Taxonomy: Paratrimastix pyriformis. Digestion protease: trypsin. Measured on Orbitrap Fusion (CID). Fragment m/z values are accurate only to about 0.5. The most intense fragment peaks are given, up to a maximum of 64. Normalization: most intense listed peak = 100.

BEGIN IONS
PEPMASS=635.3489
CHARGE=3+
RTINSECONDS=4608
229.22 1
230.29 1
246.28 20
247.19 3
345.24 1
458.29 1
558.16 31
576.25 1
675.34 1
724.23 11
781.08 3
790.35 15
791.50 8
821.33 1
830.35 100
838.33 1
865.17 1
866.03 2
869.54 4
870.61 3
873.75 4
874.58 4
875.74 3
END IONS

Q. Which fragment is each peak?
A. y2 (246.28) | b1 (345.24) | y4 (458.29) | y8++ (558.16) | b3 (576.25) | b4 (675.34) | b9++ (724.23) | b5 (790.35) | b5 M+1 (791.50) | b11++ (830.35)

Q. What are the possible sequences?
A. (tmt)-DC(cam)AVDVSIK(tmt)PDAR
Confidence: confident, 99%
Lower-ranked matches: n/a

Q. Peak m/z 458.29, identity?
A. The peak at m/z 458.29 is the ion y4, which here means the last 4 residues (PDAR), charge 1+.